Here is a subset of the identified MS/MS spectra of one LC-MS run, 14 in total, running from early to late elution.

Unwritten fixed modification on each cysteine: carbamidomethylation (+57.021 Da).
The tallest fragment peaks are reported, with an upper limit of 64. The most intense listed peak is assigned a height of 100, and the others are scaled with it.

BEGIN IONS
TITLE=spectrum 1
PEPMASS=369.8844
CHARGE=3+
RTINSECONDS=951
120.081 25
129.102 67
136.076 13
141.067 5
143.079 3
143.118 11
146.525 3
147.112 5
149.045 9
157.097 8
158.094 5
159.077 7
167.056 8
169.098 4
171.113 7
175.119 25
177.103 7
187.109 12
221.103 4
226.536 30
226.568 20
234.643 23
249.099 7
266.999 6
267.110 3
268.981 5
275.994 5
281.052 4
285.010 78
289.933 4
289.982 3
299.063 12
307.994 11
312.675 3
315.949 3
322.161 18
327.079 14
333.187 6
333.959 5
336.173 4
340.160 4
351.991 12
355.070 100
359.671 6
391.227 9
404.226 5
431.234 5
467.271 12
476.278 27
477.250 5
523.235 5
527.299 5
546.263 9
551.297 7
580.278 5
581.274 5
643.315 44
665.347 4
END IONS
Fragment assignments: {"175.119": "y1 +R", "234.643": "y3^2 +HR", "391.227": "y6^2 +VVD", "476.278": "y8^2 +GI", "157.097": "b2 +GV", "467.271": "b9^2", "158.094": "y1-NH3", "665.347": "y5-NH3", "129.102": "a2"}
Plausible peptides:
1. GVGIVVDHRR (prob. 85%)
PTMs: none
Molecular formula: C47H82N18O13
Calculated mass: 1106.6309 Da
Explained intensity: 24%
Backbone bonds with an ion: 4 of 9
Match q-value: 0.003
Precursor neutral mass: 1106.631 Da

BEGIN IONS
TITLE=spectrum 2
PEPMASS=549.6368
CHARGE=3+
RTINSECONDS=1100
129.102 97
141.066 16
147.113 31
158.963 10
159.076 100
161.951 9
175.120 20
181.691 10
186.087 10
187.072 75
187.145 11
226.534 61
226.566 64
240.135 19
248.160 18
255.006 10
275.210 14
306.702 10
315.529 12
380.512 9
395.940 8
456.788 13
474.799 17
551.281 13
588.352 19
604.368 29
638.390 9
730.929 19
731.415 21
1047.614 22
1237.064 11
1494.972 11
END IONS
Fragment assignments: {"147.113": "y1 +K", "275.210": "y2 +K", "604.368": "y5 +TVE", "1047.614": "y9", "588.352": "y10^2 +K", "730.929": "y13^2 +ADV", "187.072": "b2 +DA", "129.102": "y1-H2O", "159.076": "a2"}
Plausible peptides:
1. DAADVKTQTITVEKK (prob. 90%)
PTMs: none
Molecular formula: C70H123N19O26
Calculated mass: 1645.8887 Da
Explained intensity: 51%
Backbone bonds with an ion: 6 of 14
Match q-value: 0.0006
Precursor neutral mass: 1645.889 Da

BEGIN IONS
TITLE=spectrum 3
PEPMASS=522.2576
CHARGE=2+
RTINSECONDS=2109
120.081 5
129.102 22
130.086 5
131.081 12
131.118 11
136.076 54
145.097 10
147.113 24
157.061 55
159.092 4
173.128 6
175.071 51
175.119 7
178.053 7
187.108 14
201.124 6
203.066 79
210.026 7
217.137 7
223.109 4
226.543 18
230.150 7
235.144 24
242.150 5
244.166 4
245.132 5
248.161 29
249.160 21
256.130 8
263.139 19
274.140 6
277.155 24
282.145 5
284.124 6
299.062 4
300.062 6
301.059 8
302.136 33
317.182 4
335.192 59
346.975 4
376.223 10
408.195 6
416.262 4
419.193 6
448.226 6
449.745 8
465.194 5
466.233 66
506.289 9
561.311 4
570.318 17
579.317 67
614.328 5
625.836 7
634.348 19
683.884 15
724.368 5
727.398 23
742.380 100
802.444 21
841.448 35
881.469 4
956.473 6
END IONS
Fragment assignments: {"147.113": "y1 +K", "248.161": "y2 +T", "335.192": "y3 +S", "466.233": "y4 +M", "579.317": "y5 +I", "742.380": "y6 +Y", "841.448": "y7 +V", "956.473": "y8 +D", "203.066": "b2 +SD", "302.136": "b3 +V", "465.194": "b4 +Y", "129.102": "y1-H2O", "130.086": "y1-NH3", "230.150": "y2-H2O", "317.182": "y3-H2O", "448.226": "y4-H2O", "561.311": "y5-H2O", "724.368": "y6-H2O", "284.124": "b3-H2O", "175.071": "a2", "274.140": "a3", "217.137": "int IM-CO", "235.144": "int VY-CO", "245.132": "int IM", "249.160": "int YI-CO", "263.139": "int VY", "277.155": "int YI", "376.223": "int VYI", "408.195": "int YIM", "136.076": "immonium Y"}
Plausible peptides:
1. SDVYIMSTK (prob. 99%)
PTMs: none
Molecular formula: C45H74N10O16S
Calculated mass: 1042.5005 Da
Explained intensity: 69%
Backbone bonds with an ion: 8 of 8
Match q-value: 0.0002
Precursor neutral mass: 1042.501 Da

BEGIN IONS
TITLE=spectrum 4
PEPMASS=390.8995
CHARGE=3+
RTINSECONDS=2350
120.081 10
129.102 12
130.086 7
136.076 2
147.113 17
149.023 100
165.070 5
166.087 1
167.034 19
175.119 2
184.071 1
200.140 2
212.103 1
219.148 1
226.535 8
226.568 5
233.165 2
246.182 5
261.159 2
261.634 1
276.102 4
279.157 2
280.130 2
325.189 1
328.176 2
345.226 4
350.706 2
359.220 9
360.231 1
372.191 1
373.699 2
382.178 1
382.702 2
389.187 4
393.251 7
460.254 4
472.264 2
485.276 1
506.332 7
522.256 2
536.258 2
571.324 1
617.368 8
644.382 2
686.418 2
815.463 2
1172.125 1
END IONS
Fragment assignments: {"175.119": "y1 +R", "345.226": "y3 +LG", "460.254": "y4 +D", "686.418": "y6 +LI", "815.463": "y7 +E", "485.276": "b4", "200.140": "a2"}
Plausible peptides:
1. INKELIDLGR (prob. 90%)
PTMs: none
Molecular formula: C51H91N15O16
Calculated mass: 1169.6768 Da
Explained intensity: 6%
Backbone bonds with an ion: 5 of 9
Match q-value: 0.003
Precursor neutral mass: 1169.677 Da

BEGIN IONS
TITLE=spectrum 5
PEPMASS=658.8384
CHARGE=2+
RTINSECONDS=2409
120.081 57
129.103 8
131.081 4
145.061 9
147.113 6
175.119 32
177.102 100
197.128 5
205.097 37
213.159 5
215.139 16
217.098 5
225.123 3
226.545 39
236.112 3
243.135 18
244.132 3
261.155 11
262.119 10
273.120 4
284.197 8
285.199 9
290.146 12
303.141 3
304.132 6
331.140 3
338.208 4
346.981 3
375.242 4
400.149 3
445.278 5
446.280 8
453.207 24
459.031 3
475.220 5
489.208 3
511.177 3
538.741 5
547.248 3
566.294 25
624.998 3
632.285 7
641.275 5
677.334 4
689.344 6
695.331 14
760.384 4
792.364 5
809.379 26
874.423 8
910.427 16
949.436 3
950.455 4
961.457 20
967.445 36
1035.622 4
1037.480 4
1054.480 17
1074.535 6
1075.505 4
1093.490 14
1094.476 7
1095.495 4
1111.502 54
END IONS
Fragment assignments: {"147.113": "y1 +K", "689.344": "y6", "760.384": "y7 +A", "874.423": "y8 +N", "961.457": "y9 +S", "1074.535": "y10 +I", "243.135": "b2 +EL", "129.103": "y1-H2O", "225.123": "b2-H2O", "338.208": "b3-H2O", "910.427": "b9-H2O", "215.139": "a2"}
Plausible peptides:
1. ELISNANDALEK (prob. 90%)
PTMs: none
Molecular formula: C55H93N15O22
Calculated mass: 1315.6620 Da
Explained intensity: 14%
Backbone bonds with an ion: 6 of 11
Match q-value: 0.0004
Precursor neutral mass: 1315.662 Da
Likely co-fragmented peptide: GFGSGTNELYDR [z=2] - y1 175.119, b2 205.097, b3 262.119, y2 290.146, y3 453.207, y4 566.294, y5 695.331, y6 809.379, y8 967.445, y9 1054.480, y10 1111.502

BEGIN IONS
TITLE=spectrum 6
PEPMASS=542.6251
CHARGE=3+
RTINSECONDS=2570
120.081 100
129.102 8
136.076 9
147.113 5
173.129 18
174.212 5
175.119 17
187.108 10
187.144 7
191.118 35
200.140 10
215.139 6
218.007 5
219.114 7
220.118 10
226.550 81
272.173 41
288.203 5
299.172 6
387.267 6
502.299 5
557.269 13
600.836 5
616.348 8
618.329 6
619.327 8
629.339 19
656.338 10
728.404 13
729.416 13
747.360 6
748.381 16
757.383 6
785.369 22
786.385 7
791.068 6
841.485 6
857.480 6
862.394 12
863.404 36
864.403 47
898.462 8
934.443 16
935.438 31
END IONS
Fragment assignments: {"175.119": "y1 +R", "629.339": "y6", "728.404": "y7 +V", "841.485": "y8 +L", "557.269": "b5", "656.338": "b6 +V", "785.369": "b7 +E", "898.462": "b8 +L", "757.383": "a7"}
Plausible peptides:
1. RGDVEVELVSPNGVR (prob. 90%)
PTMs: none
Molecular formula: C68H116N22O24
Calculated mass: 1624.8533 Da
Explained intensity: 16%
Backbone bonds with an ion: 6 of 14
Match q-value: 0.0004
Precursor neutral mass: 1624.853 Da

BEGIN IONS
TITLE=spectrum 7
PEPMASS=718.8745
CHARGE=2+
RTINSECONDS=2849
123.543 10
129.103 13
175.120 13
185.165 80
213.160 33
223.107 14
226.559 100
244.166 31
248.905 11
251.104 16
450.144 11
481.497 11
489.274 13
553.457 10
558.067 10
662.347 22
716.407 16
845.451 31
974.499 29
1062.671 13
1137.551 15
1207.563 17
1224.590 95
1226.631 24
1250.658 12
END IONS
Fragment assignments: {"175.120": "y1 +R", "716.407": "y6", "845.451": "y7 +E", "974.499": "y8 +E", "1137.551": "y9 +Y", "1224.590": "y10 +S", "213.160": "b2 +IV", "1207.563": "y10-NH3", "185.165": "a2", "223.107": "int SY-CO", "251.104": "int SY"}
Plausible peptides:
1. IVSYEEQVNSLR (prob. 99%)
PTMs: none
Molecular formula: C62H101N17O22
Calculated mass: 1435.7307 Da
Explained intensity: 55%
Backbone bonds with an ion: 6 of 11
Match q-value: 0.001
Precursor neutral mass: 1435.734 Da

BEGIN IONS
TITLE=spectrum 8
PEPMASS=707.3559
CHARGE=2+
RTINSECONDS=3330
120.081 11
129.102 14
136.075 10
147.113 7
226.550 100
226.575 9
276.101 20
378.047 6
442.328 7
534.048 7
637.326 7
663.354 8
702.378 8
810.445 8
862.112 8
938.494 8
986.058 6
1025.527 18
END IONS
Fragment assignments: {"147.113": "y1 +K", "938.494": "y8", "1025.527": "y9 +S", "276.101": "b3 +MGS", "129.102": "y1-H2O", "120.081": "immonium F"}
Plausible peptides:
1. MGSLSQFQSTLSK (prob. 99%)
PTMs: none
Molecular formula: C60H100N16O21S
Calculated mass: 1412.6970 Da
Explained intensity: 30%
Backbone bonds with an ion: 4 of 12
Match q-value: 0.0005
Precursor neutral mass: 1412.697 Da

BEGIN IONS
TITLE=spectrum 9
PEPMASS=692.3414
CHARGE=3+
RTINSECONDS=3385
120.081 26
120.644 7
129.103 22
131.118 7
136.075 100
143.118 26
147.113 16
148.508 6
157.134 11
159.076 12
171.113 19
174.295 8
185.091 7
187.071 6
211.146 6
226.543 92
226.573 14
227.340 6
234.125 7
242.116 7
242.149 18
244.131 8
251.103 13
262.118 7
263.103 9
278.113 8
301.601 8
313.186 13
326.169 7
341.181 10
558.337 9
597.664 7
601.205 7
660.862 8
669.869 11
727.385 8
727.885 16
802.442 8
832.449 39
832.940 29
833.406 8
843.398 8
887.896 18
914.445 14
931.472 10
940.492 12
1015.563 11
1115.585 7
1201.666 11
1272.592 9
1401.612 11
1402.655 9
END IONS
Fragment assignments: {"147.113": "y1 +K", "843.398": "y7", "914.445": "y8 +A", "1272.592": "y11 +DKD", "1401.612": "y12 +E", "171.113": "b2 +VA", "129.103": "y1-H2O", "887.896": "y15-NH3^2", "143.118": "a2", "313.186": "int AIQ", "120.081": "immonium F", "136.075": "immonium Y"}
Plausible peptides:
1. VAIQYVEDKDASNNFSFK (prob. 90%)
PTMs: none
Molecular formula: C93H139N23O31
Calculated mass: 2074.0007 Da
Explained intensity: 36%
Backbone bonds with an ion: 6 of 17
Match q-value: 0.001
Precursor neutral mass: 2074.002 Da

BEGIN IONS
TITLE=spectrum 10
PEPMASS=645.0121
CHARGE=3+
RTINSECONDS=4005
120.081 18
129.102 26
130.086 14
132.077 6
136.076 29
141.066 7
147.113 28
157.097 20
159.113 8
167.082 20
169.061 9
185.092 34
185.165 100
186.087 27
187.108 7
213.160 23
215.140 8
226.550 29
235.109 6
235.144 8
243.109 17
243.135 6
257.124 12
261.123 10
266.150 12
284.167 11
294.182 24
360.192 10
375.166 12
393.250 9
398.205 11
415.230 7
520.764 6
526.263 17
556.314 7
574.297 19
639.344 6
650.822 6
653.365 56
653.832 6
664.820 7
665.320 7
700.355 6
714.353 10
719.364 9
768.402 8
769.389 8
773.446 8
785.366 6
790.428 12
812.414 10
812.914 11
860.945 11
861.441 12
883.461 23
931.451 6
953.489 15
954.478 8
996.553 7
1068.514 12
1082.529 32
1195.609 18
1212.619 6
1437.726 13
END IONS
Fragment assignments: {"147.113": "y1 +K", "294.182": "y2 +F", "393.250": "y3 +V", "556.314": "y4 +Y", "653.365": "y5 +P", "790.428": "y6 +H", "953.489": "y7 +Y", "1082.529": "y8 +E", "1195.609": "y9 +I", "1437.726": "y11 +NQ", "719.364": "y11^2", "812.414": "y13^2 +SV", "860.945": "y14^2 +P", "574.297": "y14^3", "213.160": "b2 +VI", "129.102": "y1-H2O", "130.086": "y1-NH3", "653.832": "y10-NH3^2", "185.165": "a2", "639.344": "parent-NH3^3", "157.097": "int PS-CO", "159.113": "int SV-CO", "167.082": "int PS-H2O", "185.092": "int PS", "187.108": "int SV", "215.140": "int IE-CO", "243.109": "int NQ", "243.135": "int IE", "261.123": "int PY", "360.192": "int PYV", "398.205": "int PSVN", "526.263": "int PSVNQ", "120.081": "immonium F", "136.076": "immonium Y", "812.914": "y13^2 13C", "861.441": "y14^2 13C"}
Plausible peptides:
1. VIPSVNQIEYHPYVFK (prob. 99%)
PTMs: none
Molecular formula: C93H137N21O24
Calculated mass: 1932.0145 Da
Explained intensity: 71%
Backbone bonds with an ion: 12 of 15
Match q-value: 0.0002
Precursor neutral mass: 1932.014 Da
Likely co-fragmented peptide: ANAYVGFDTITQQIEHK [z=3] - b2 186.087, b3 257.124, y7 883.461, y8 996.553, y10 1212.619

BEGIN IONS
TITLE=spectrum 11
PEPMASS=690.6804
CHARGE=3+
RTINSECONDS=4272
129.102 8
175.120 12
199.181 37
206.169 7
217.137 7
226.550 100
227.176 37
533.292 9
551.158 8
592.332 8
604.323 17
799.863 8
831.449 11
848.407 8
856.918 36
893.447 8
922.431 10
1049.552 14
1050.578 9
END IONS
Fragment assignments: {"175.120": "y1 +R", "533.292": "y5", "604.323": "y6 +A", "831.449": "y8 +NI", "1049.552": "y10 +FA", "856.918": "y16^2", "922.431": "y17^2 +M", "227.176": "b2 +LL", "799.863": "y15-NH3^2", "848.407": "y16-NH3^2", "199.181": "a2"}
Plausible peptides:
1. LLMPEGDHQFANIAMAGVR (prob. 90%)
PTMs: none
Molecular formula: C90H144N26O26S2
Calculated mass: 2069.0187 Da
Explained intensity: 56%
Backbone bonds with an ion: 7 of 18
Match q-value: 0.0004
Precursor neutral mass: 2069.019 Da

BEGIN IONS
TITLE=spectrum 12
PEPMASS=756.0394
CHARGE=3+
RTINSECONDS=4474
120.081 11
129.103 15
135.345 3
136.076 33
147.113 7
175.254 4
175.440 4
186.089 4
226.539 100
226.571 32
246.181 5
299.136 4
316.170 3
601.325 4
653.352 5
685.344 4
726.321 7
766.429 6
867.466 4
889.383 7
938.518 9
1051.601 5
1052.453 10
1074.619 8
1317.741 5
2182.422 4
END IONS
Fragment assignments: {"653.352": "y6", "766.429": "y7 +I", "867.466": "y8 +T", "938.518": "y9 +A", "1051.601": "y10 +L", "726.321": "b7", "889.383": "b8 +Y", "1052.453": "b9 +Y", "120.081": "immonium F", "136.076": "immonium Y"}
Plausible peptides:
1. HGSPFEAYYYLATIQAAHAR (prob. 90%)
PTMs: none
Molecular formula: C105H148N28O29
Calculated mass: 2265.0967 Da
Explained intensity: 32%
Backbone bonds with an ion: 8 of 19
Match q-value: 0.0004
Precursor neutral mass: 2265.096 Da

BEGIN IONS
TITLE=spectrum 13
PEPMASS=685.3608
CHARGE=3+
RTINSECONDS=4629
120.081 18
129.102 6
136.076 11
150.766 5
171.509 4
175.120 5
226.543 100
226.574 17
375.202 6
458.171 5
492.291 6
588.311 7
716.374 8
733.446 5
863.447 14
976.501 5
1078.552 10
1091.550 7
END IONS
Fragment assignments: {"175.120": "y1 +R", "375.202": "y3 +EA", "588.311": "y5 +NV", "716.374": "y6 +Q", "863.447": "y7 +F", "1091.550": "y9 +DI", "492.291": "b5", "733.446": "b7 +LQ", "1078.552": "b10 +ETD", "120.081": "immonium F"}
Plausible peptides:
1. HIGALLQETDIFQNVEAR (prob. 99%)
PTMs: none
Molecular formula: C90H144N26O29
Calculated mass: 2053.0593 Da
Explained intensity: 36%
Backbone bonds with an ion: 9 of 17
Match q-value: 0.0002
Precursor neutral mass: 2053.061 Da

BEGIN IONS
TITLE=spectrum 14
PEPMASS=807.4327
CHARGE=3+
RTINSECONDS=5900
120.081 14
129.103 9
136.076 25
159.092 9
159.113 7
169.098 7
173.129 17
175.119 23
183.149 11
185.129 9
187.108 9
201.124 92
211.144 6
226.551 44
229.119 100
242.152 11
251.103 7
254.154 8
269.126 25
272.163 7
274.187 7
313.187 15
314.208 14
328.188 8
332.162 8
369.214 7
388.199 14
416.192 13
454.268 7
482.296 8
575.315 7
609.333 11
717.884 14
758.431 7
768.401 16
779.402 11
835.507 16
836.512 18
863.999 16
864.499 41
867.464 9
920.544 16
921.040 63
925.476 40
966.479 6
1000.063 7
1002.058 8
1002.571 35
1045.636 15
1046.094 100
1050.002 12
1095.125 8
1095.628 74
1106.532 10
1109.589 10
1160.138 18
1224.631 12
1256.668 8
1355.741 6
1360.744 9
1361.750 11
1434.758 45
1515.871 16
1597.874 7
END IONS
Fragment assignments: {"175.119": "y1 +R", "274.187": "y2 +V", "768.401": "y6", "867.464": "y7 +V", "1109.589": "y9 +EL", "1224.631": "y10 +D", "1434.758": "y12 +PI", "717.884": "y12^2", "925.476": "y16^2", "201.124": "b2 +SL", "314.208": "b3 +L", "454.268": "b5-H2O", "173.129": "a2", "269.126": "int PGN", "272.163": "int LAS", "328.188": "int VEV", "416.192": "int PGNF", "120.081": "immonium F"}
Plausible peptides:
1. SLLASVPGNFPIDELVHEVEVR (prob. 90%)
PTMs: none
Molecular formula: C109H174N28O34
Calculated mass: 2419.2747 Da
Explained intensity: 30%
Backbone bonds with an ion: 10 of 21
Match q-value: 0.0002
Precursor neutral mass: 2419.276 Da

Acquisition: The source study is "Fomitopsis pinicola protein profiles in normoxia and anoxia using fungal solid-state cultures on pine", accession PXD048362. The biological source of the sample is Fomitopsis pinicola. Shotgun proteomics compared the brown-rot fungus Fomitopsis pinicola grown in solid-state culture on pine wood under normoxia (air) and anoxia (nitrogen). The aim was to characterise the molecular changes, including wood-degrading enzymes, induced by each atmosphere. The proteins underwent trypsin digestion. Acquisition was done on Orbitrap Exploris 480.